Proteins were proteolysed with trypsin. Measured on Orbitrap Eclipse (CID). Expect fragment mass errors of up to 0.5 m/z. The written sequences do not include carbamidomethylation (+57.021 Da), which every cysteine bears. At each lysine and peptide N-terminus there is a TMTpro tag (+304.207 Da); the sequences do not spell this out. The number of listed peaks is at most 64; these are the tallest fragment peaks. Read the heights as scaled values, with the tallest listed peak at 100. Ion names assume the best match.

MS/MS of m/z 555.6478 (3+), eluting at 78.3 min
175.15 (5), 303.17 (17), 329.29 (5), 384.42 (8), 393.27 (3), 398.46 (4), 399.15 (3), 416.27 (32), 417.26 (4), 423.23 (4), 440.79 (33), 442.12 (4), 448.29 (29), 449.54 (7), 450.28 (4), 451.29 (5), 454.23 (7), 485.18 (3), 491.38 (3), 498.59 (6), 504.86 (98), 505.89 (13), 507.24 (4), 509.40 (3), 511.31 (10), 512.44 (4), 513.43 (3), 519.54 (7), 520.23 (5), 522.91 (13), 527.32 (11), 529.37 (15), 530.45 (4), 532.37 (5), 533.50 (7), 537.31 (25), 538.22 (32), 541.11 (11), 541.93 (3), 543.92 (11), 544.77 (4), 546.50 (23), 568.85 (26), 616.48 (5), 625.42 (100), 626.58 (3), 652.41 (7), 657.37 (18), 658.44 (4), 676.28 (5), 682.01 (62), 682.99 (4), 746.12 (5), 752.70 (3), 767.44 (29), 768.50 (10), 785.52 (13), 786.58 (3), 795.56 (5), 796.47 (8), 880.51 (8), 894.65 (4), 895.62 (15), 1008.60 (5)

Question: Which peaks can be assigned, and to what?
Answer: 175.15 -> y1 +R, 303.17 -> y2 +Q, 416.27 -> y3 +L, 529.37 -> y4 +I, 657.37 -> y5 +Q, 329.29 -> y5^2, 785.52 -> y6 +Q, 393.27 -> y6^2, 507.24 -> y8^2 +DL, 652.41 -> b3 +EAF, 767.44 -> b4 +D, 880.51 -> b5 +L, 440.79 -> b5^2, 1008.60 -> b6 +Q, 504.86 -> b6^2, 568.85 -> b7^2 +Q, 625.42 -> b8^2 +I, 682.01 -> b9^2 +L, 746.12 -> b10^2 +Q, 511.31 -> y4-H2O, 417.26 -> y3+i, 512.44 -> y4-H2O+i, 530.45 -> y4+i, 658.44 -> y5+i, 768.50 -> b4+i, 786.58 -> y6+i

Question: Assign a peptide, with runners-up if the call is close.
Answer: EAFDLQQILQR
Confidence in the match: high, 99%